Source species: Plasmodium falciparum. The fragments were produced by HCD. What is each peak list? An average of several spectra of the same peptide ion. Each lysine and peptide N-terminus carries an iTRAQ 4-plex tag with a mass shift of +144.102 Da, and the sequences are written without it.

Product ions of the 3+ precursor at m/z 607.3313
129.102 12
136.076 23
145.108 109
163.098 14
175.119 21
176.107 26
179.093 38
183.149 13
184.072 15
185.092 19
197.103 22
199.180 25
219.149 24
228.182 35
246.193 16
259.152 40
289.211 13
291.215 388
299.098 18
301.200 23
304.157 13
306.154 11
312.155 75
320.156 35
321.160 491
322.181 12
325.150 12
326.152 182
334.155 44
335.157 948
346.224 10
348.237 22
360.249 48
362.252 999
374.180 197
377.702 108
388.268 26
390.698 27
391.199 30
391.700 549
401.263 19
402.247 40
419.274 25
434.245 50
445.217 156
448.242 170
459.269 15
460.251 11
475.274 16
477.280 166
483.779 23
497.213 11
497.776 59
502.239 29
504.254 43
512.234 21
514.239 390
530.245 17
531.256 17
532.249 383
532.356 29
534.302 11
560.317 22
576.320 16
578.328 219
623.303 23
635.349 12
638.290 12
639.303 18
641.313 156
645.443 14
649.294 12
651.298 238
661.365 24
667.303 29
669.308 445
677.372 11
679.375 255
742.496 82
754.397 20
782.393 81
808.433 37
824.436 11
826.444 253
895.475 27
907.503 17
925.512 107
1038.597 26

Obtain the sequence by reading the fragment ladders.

Precursor at m/z 607.3313 and 3+, hence neutral mass 1818.972 Da.

With water plus a proton (19.018) as the starting point, the y ladder from the C-terminus reads:
y1 291.215: +272.197 = K(+144.10)
y2 362.252: +71.037 = A
y3 477.280: +115.028 = D
y4 578.328: +101.048 = T
y5 679.375: +101.047 = T
y6 826.444: +147.069 = F
y7 925.512: +99.068 = V
y8 1038.597: +113.085 = L/I
What is left from the last y ion to MH+: 781.38 = a stretch of undetermined residues

b series, reading in from the N-terminus, initial value a proton (1.007):
b1 259.152: +258.145 = N with the terminal +144.10
b2 374.180: +115.028 = D
b3 445.217: +71.037 = A
b4 532.249: +87.032 = S
b5 669.308: +137.059 = H
b6 782.393: +113.085 = L/I
b7 895.475: +113.082 = L/I

With a calculated mass of 1818.972 Da, NDASHLLVFTTDAK is the matched peptide. Note that the steps do not separate L from I.

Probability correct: 0.99
What each peak is: 291.215: y1, 362.252: y2, 477.280: y3, 578.328: y4, 679.375: y5, 826.444: y6, 925.512: y7, 1038.597: y8, 259.152: b1, 374.180: b2, 445.217: b3, 532.249: b4, 669.308: b5, 335.157: b5++, 782.393: b6, 391.700: b6++, 895.475: b7, 448.242: b7++, 497.776: b8++, 459.269: y3-H2O, 460.251: y3-NH3, 560.317: y4-H2O, 661.365: y5-H2O, 808.433: y6-H2O, 907.503: y7-H2O, 514.239: b4-H2O, 651.298: b5-H2O, 326.152: b5-H2O++, 504.254: a4, 641.313: a5, 754.397: a6, 145.108: intact tag